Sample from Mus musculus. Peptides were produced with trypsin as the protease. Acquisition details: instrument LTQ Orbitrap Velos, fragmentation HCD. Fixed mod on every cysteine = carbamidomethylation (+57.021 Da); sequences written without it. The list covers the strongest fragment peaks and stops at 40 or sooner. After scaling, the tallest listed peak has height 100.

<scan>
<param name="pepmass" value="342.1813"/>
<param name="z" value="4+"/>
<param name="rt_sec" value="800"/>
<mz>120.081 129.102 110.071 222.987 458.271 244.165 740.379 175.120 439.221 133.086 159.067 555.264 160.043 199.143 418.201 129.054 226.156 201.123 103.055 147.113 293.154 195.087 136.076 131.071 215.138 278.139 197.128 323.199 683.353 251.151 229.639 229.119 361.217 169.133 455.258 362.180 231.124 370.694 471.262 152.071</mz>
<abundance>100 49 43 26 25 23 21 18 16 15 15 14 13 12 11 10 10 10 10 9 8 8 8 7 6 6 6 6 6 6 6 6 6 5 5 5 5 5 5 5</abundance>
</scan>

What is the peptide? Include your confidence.
FVEIHGKHNER
Chance of being right: 99%

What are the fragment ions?
110.071 = imm H, 120.081 = imm F, 175.120 = y1, 195.087 = internal HG, 201.123 = internal VE-CO, 229.119 = internal VE, 251.151 = internal IH, 278.139 = y4^2+, 293.154 = y7^3+, 362.180 = y6-NH3^2+, 370.694 = y6^2+, 418.201 = y3, 439.221 = y7^2+, 471.262 = b4-H2O, 555.264 = y4, 683.353 = b6, 740.379 = y6

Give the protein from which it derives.
Alpha-crystallin A chain (Cryaa, P24622), residues 116 to 126.

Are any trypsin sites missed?
1; cleavage was missed after K7.